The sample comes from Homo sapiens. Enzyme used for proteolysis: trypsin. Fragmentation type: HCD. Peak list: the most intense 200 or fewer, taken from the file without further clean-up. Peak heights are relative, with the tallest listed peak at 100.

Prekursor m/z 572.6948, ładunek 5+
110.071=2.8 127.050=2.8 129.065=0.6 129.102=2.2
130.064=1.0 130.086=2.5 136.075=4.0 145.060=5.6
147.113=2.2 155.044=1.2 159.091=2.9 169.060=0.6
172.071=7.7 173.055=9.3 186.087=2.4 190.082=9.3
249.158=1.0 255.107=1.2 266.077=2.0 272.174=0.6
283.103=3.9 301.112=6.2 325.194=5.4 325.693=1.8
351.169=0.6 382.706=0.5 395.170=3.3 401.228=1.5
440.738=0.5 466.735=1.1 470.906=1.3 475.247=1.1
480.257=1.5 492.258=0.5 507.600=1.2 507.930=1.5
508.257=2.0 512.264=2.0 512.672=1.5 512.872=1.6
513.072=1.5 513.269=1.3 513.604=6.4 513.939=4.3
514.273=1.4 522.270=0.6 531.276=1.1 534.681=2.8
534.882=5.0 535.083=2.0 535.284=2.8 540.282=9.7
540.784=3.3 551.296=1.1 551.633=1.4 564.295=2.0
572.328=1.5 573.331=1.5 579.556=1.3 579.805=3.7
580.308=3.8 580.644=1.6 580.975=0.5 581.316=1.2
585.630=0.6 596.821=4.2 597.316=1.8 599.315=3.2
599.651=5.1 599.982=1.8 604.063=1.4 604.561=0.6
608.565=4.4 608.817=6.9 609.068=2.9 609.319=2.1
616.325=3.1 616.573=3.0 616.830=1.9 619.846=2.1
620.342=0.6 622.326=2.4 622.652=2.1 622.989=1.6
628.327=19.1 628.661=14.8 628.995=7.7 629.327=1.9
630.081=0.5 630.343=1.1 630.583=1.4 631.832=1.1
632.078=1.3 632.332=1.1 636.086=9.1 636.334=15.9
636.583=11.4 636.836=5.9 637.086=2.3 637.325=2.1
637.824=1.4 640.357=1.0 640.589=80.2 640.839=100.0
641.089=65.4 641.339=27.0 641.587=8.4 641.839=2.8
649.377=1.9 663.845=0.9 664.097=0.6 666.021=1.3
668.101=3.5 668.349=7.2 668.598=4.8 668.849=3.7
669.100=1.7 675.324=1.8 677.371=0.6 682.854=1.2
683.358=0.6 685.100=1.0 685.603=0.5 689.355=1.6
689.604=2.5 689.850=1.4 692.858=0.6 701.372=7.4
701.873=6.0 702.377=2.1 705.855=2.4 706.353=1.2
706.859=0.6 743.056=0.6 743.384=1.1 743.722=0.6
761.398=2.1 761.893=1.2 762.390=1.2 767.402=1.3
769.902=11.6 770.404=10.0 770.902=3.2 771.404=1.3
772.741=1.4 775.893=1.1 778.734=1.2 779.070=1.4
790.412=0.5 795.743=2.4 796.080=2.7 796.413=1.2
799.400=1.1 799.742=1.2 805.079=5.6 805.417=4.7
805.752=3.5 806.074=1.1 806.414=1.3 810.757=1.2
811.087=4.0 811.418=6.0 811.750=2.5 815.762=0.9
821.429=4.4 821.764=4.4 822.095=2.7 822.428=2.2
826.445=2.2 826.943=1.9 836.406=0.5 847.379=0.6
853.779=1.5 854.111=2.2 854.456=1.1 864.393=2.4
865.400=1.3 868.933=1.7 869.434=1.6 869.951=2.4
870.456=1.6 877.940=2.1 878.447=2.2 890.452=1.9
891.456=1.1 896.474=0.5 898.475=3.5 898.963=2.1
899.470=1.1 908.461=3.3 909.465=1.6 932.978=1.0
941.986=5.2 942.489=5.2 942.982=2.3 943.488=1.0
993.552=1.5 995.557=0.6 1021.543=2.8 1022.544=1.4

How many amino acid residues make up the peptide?
It contains 23 residues.

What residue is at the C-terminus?
That is lysine (K).

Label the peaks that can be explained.
- 147.113: y1
- 896.474: y6
- 619.846: y9++
- 701.372: y10++
- 769.902: y11++
- 513.604: y11+++
- 826.445: y12++
- 551.296: y12+++
- 869.951: y13++
- 580.308: y13+++
- 898.475: y14++
- 599.315: y14+++
- 941.986: y15++
- 628.327: y15+++
- 666.021: y16+++
- 821.429: y19+++
- 853.779: y20+++
- 512.672: y20^5
- 173.055: b2
- 301.112: b3
- 351.169: b6++
- 864.393: b7
- 129.102: y1-H2O
- 130.086: y1-NH3
- 692.858: y10-NH3++
- 932.978: y15-H2O++
- 155.044: b2-H2O
- 283.103: b3-H2O
- 847.379: b7-NH3
- 145.060: a2
- 836.406: a7
- 401.228: int(PFR)
- 564.295: int(PFRY)
- 677.371: int(PFRYI)
- 110.071: Imm-H
- 136.075: Imm-Y
- 159.091: Imm-W
- 512.872: y20^5 isotope
- 513.072: y20^5 2nd isotope
- 513.269: y20^5 3rd isotope
- 513.939: y11+++ isotope
- 514.273: y11+++ 2nd isotope
- 551.633: y12+++ isotope
- 580.644: y13+++ isotope
- 580.975: y13+++ 2nd isotope
- 599.651: y14+++ isotope
- 599.982: y14+++ 2nd isotope
- 620.342: y9++ isotope
- 628.661: y15+++ isotope
- 628.995: y15+++ 2nd isotope
- 629.327: y15+++ 3rd isotope
- 701.873: y10++ isotope
- 702.377: y10++ 2nd isotope
- 770.404: y11++ isotope
- 770.902: y11++ 2nd isotope
- 771.404: y11++ 3rd isotope
- 821.764: y19+++ isotope
- 822.095: y19+++ 2nd isotope
- 822.428: y19+++ 3rd isotope
- 826.943: y12++ isotope
- 854.111: y20+++ isotope
- 865.400: b7 isotope
- 870.456: y13++ isotope
- 942.489: y15++ isotope

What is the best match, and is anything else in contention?
DGQPFRYISGSIHYSRVPRFYWK 0.99